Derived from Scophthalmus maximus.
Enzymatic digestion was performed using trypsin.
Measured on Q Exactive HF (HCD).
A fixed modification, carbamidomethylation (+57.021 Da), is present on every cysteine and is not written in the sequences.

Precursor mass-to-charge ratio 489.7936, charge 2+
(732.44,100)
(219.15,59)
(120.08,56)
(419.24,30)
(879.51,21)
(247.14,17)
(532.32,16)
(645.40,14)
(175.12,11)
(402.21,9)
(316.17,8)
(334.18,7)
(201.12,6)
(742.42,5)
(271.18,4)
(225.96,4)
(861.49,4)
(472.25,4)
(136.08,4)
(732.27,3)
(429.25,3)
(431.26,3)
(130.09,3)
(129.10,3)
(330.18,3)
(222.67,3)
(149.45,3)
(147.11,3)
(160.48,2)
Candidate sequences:
- VFSLLPFR (prob. 0.99)
Elemental formula: C49H75N11O10; Calculated mass: 977.5698 Da; Backbone bonds with an ion: 6 of 7; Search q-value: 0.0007; Neutral mass: 977.573 Da
Peaks accounted for: imm. F 120.08, y1 175.12, internal SL 201.12, a2 219.15, b2 247.14, b3-H2O 316.17, b3 334.18, y3-NH3 402.21, y3 419.24, b4-H2O 429.25, y7-H2O^2 431.26, y4 532.32, y5 645.40, y6 732.44, y7 879.51